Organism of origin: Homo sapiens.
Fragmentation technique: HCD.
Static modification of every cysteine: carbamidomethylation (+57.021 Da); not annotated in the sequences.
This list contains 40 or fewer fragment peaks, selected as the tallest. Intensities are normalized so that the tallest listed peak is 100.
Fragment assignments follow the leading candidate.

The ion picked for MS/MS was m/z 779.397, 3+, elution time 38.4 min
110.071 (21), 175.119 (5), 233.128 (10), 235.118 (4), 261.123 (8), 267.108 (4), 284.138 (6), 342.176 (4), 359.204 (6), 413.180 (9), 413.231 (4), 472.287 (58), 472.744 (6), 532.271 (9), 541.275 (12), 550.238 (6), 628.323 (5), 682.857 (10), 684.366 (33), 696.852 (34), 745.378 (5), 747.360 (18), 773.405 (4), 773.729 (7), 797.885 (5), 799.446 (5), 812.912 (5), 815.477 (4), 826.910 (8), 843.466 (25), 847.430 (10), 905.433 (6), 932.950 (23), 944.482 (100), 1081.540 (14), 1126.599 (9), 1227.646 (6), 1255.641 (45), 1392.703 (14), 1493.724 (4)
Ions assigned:
110.071,Imm-H
175.119,y1+
233.128,int(PY-CO)
235.118,int(HP)
261.123,int(PY)
267.108,int(EH)
284.138,int(PW)
342.176,y3-NH3+
359.204,y3+
413.180,int(PWE)
413.231,b7-H2O++
472.287,y4+
472.744,y8++
532.271,y9-H2O++
541.275,y9++
550.238,int(PWEH)
628.323,b10++
684.366,y6+
696.852,b11++
745.378,b12++
747.360,y12++
797.885,y13++
815.477,a7+
826.910,b13++
843.466,b7+
847.430,y7+
905.433,y15++
932.950,b15++
944.482,y8+
1081.540,y9+
1126.599,b9+
1227.646,a10+
1255.641,b10+
1392.703,b11+
1493.724,y12+
Top hit: [Acetyl]-RKVTNTTPWEHPYPDLPSR
P(correct): 0.99
Alternatives: -
Elemental formula: C105H158N30O31
Bond coverage: 11 of 18
Precursor neutral mass: 2335.169 Da
Residues the ladder does not order: R1-T4, N5-T6, P8-W9, P14-D15, P17-S18